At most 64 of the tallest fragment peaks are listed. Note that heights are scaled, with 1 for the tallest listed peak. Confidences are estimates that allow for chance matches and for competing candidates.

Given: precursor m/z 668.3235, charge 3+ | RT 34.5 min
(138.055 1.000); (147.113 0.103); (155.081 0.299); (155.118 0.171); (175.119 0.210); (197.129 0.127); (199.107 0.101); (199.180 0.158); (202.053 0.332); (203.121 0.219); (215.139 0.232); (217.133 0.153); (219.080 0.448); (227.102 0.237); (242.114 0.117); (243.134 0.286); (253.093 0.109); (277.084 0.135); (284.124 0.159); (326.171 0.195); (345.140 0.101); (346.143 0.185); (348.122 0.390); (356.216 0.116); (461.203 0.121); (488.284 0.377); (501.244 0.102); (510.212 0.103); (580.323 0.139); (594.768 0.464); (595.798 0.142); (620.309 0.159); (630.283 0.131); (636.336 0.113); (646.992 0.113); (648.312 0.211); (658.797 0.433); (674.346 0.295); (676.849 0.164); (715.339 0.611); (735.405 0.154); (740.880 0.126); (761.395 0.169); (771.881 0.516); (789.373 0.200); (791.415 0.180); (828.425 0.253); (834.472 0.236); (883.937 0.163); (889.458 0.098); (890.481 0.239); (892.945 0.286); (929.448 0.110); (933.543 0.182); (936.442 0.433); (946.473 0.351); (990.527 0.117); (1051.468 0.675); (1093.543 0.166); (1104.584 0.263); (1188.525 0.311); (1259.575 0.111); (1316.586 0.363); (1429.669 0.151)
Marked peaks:
- y1 +R, 175.119
- y4 +LAE, 488.284
- y6 +AD, 674.346
- y7 +D, 789.373
- y8 +F, 936.442
- y9 +D, 1051.468
- y10 +H, 1188.525
- y10++, 594.768
- y11 +A, 1259.575
- y11++, 630.283
- y12 +G, 1316.586
- y12++, 658.797
- y13 +L, 1429.669
- y13++, 715.339
- y14++ +I, 771.881
- y15++ +I, 828.425
- y16++ +E, 892.945
- b2 +AM(+15.99), 219.080
- b3 +E, 348.122
- b4 +I, 461.203
- y16-H2O++, 883.937
- b2-CH4SO, 155.081
- b3-CH4SO, 284.124
- precursor-CH4SO+++, 646.992
- int EI-CO, 215.139
- int EI, 243.134
- int HD, 253.093
- int M(+15.99)E, 277.084
- int EII, 356.216
Candidate peptides:
* AM(+15.99)EIILGAHDFDADLAER (prob. 99%)
Elemental formula: C86H135N23O30S | Monoisotopic mass: 2001.9466 Da | Error: +1.0 ppm | Share of listed intensity explained: 56% | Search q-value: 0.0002 | Precursor neutral mass: 2001.949 Da

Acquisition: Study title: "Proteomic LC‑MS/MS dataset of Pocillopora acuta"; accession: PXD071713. Sample origin: Pocillopora acuta. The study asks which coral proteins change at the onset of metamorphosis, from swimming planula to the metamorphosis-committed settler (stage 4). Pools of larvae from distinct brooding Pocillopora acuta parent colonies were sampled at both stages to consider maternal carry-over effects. Conditions of this sample: material: whole larvae (pool of 10); time: stage 4 settler. Proteolytic enzyme: trypsin. Mass spectrometer: Q Exactive HF. Fragmentation method: HCD.